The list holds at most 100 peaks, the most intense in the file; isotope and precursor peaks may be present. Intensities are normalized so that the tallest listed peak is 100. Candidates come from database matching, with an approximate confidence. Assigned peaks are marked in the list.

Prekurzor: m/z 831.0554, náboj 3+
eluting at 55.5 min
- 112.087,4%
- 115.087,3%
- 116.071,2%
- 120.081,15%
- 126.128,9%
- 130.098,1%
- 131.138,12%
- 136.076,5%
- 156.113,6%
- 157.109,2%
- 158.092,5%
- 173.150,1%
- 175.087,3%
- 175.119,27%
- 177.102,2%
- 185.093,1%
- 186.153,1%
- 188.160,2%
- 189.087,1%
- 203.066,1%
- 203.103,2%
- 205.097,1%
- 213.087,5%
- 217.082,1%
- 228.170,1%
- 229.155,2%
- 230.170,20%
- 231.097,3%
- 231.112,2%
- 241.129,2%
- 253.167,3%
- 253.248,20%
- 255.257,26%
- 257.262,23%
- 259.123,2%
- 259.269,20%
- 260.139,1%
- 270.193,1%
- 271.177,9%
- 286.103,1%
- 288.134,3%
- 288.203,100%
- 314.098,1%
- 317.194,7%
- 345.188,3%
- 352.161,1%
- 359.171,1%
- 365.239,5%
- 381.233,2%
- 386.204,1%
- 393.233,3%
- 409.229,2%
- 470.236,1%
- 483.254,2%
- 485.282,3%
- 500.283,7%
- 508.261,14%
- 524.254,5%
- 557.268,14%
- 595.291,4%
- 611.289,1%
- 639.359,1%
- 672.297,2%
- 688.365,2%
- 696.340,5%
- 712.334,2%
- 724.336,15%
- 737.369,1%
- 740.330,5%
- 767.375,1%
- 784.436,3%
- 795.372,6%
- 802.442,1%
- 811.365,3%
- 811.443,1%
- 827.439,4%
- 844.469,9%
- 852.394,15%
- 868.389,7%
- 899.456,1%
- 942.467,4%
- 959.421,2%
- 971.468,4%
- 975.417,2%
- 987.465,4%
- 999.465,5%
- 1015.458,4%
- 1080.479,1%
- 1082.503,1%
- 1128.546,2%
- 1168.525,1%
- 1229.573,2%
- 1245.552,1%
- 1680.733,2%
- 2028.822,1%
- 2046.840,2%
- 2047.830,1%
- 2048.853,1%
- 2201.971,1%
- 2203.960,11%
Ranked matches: no confident match
Neutral mass: 2490.144 Da

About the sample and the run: Material from Lathyrus oleraceus subsp. oleraceus was analysed. Recorded for this sample: material: seed protein isolate. The peptides come from proteins digested with trypsin. Acquisition instrument: Q Exactive.